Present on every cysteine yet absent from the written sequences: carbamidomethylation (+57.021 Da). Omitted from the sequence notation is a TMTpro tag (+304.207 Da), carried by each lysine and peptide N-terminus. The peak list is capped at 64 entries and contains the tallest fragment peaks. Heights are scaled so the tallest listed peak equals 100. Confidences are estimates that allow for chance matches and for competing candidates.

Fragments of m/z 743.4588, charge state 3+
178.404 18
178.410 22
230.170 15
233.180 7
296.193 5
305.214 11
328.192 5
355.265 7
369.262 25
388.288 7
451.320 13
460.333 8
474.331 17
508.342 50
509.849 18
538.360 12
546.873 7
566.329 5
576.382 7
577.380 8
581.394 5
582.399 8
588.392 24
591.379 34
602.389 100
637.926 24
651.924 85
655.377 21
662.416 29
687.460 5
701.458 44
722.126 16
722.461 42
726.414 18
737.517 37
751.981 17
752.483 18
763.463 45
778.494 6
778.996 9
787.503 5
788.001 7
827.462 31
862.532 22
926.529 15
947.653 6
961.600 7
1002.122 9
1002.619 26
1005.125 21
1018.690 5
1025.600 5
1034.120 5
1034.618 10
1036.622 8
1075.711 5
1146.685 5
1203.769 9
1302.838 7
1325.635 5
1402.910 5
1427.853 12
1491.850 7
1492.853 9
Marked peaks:
ion	m/z
y3-CH4SO^2	296.193
whole tag	305.214
y3^2	328.192
b1^2	369.262
y1	451.320
b3^2	474.331
y2	508.342
b4^2	509.849
b5^2	538.360
int. PIAGQV	566.329
y3-CH4SO	591.379
b6^2	602.389
b7^2	651.924
y3	655.377
y4-CH4SO	662.416
b8^2	701.458
prec-CH4SO^3	722.126
y4	726.414
b1	737.517
b9^2	751.981
b9^2 13C	752.483
y5-CH4SO	763.463
b10-H2O^2	778.494
b10-H2O^2 13C	778.996
b10^2	787.503
b10^2 13C	788.001
y5	827.462
y6-CH4SO	862.532
y6	926.529
b3	947.653
y7-CH4SO	961.600
b4	1018.690
y7	1025.600
b5	1075.711
y9-CH4SO	1146.685
b6	1203.769
b7	1302.838
y12-CH4SO	1427.853
y12	1491.850
y12 13C	1492.853
Possible identities:
#1 KPIAGQVVTAM(ox)GK (firm, 99%)
Chemical formula: C81[13C]21H177N19[15N]6O26S; Calculated mass: 2227.3544 Da; Mass error: +0.1 ppm; Explained intensity: 72%; From protein: Paxillin (PXN, P49023); Location: 363-375; Stretches of unproven order: P2-I3

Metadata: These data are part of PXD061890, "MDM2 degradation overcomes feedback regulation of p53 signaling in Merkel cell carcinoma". The sample was sourced from Homo sapiens. Protease used: trypsin. Note that the data were acquired on Orbitrap Fusion Lumos with HCD fragmentation.